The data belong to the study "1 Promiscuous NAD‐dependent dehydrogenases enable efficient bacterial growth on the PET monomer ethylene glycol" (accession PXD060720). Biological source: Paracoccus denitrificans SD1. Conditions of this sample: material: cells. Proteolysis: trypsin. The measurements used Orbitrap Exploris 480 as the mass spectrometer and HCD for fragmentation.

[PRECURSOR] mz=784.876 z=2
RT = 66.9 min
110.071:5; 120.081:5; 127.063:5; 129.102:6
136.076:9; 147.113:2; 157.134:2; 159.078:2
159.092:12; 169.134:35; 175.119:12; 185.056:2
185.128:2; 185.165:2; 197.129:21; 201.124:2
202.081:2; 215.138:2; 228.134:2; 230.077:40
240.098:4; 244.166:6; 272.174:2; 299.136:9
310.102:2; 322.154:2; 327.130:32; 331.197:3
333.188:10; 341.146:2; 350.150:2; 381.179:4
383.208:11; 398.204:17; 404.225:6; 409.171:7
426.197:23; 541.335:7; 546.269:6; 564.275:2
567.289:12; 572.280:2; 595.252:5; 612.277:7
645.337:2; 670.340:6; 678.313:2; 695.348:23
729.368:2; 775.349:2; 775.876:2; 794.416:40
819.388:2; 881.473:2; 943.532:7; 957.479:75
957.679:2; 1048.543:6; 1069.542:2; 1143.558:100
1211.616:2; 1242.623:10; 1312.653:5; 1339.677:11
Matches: {"DNPVWYVQYASAR": "confident"}
PTMs: none; Elemental formula: C72H101N19O21; Theoretical neutral mass: 1567.7419 Da; Intensity explained: 85%; Taxon: Paracoccus denitrificans; Measured neutral mass: 1567.737 Da; Order not shown by the fragments: D1-N2, S11-A12
Annotated peaks:
- y9, 1143.558
- y8, 957.479
- y7, 794.416
- b2, 230.077
- internal-PV-28, 169.134
- b3, 327.130
- b4, 426.197
- y6, 695.348
- internal-PV, 197.129
- a4, 398.204
- y1, 175.119
- immonium W, 159.092
- y5, 567.289
- internal-PVW, 383.208
- y11, 1339.677
- y10, 1242.623
- y3, 333.188
- a3, 299.136
- immonium Y, 136.076
- b5, 612.277
- b4-17, 409.171
- internal-PVWY, 546.269
- y4, 404.225
- y11^2, 670.340
- b5-17, 595.252
- b3-17, 310.102
- internal-PVWYV, 645.337
- parent-18^2, 775.876
- y9^2, 572.280
- internal-AS, 159.078
- internal-VQ, 228.134
- internal-WY, 350.150
- a2, 202.081
- internal-WY-28, 322.154